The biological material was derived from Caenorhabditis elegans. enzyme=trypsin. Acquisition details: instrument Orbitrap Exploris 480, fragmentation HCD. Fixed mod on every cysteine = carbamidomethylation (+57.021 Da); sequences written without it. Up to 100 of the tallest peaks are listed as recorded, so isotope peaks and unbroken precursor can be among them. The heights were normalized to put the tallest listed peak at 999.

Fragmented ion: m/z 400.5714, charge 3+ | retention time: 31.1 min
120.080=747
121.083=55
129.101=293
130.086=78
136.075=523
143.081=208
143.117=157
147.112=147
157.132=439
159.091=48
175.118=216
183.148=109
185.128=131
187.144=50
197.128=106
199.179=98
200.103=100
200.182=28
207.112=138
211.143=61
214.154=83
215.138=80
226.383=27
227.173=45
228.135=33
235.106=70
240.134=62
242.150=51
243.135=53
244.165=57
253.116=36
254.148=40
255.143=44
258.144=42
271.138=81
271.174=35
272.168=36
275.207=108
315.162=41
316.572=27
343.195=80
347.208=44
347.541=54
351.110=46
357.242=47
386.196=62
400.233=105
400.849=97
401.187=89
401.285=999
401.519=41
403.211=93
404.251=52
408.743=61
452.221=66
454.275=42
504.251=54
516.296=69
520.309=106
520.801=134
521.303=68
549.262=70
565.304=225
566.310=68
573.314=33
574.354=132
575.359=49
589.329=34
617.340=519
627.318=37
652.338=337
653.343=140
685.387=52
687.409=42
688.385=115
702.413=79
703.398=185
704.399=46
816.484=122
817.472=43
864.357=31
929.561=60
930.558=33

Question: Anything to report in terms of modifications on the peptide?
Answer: No, none to report.

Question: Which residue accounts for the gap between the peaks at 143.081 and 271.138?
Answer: Taking the difference yields 128.057, in agreement with glutamine (Q), residue mass 128.059.

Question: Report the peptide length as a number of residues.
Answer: Residue count: 11.

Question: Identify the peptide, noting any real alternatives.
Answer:
#1 AAQLLEGLEKK - 99%

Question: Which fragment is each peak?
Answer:
y1-H2O: 129.101
y1-NH3: 130.086
b2: 143.081
y1: 147.112
b3: 271.138
y2: 275.207
y6-H2O(2+): 343.195
y3: 404.251
y7(2+): 408.743
y9-H2O(2+): 520.309
y9-NH3(2+): 520.801
y9-NH3(2+) 13C: 521.303
y5: 574.354
y5 13C: 575.359
y6-H2O: 685.387
y6: 703.398
y6 13C: 704.399
y7: 816.484
y8: 929.561
y8 13C: 930.558